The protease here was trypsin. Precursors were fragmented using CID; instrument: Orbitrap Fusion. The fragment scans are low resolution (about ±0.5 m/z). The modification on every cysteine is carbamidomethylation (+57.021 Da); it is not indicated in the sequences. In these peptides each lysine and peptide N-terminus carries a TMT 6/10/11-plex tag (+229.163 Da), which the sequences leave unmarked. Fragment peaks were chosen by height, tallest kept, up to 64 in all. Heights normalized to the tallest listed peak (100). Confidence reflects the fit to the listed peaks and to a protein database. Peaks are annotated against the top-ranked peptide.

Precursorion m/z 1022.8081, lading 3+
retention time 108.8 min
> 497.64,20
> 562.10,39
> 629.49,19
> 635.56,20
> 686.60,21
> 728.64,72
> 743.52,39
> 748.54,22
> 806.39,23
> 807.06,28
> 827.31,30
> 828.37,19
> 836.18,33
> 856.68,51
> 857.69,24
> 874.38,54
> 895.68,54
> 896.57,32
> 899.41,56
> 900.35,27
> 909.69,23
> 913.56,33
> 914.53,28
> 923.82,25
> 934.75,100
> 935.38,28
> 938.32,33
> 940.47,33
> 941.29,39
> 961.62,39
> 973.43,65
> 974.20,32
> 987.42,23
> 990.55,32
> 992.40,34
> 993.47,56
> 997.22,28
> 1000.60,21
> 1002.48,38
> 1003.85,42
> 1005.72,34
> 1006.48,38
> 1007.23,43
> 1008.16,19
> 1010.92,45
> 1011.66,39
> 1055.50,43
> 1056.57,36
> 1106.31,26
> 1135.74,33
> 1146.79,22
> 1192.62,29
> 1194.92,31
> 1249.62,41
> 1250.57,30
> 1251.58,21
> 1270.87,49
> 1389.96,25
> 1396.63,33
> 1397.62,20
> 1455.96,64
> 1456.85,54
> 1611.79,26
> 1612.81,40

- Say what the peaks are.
    748.54 y6
  895.68 y7
  1055.50 y8
  1192.62 y9
  1249.62 y10
  1396.63 y11
  1611.79 y13
  806.39 y13++
  899.41 y15++
  1106.31 y18++
  629.49 b5
  686.60 b6
  743.52 b7
  856.68 b8
  993.47 b9
  497.64 b9++
  562.10 b10++
  635.56 b11++
  1455.96 b13
  728.64 b13++
  836.18 b15++
  909.69 b16++
  938.32 b17++
  1006.48 b18++
  1389.96 b24++
  857.69 b8 M+1
  896.57 y7 M+1
  1056.57 y8 M+1
  1250.57 y10 M+1
  1397.62 y11 M+1
  1456.85 b13 M+1

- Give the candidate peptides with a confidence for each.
    SVAAAGGLHEFADSQFGHCFSWGENR: 0.99

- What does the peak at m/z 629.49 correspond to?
  The ion b5 accounts for m/z 629.49: the first 5 residues (SVAAA), charge 1+.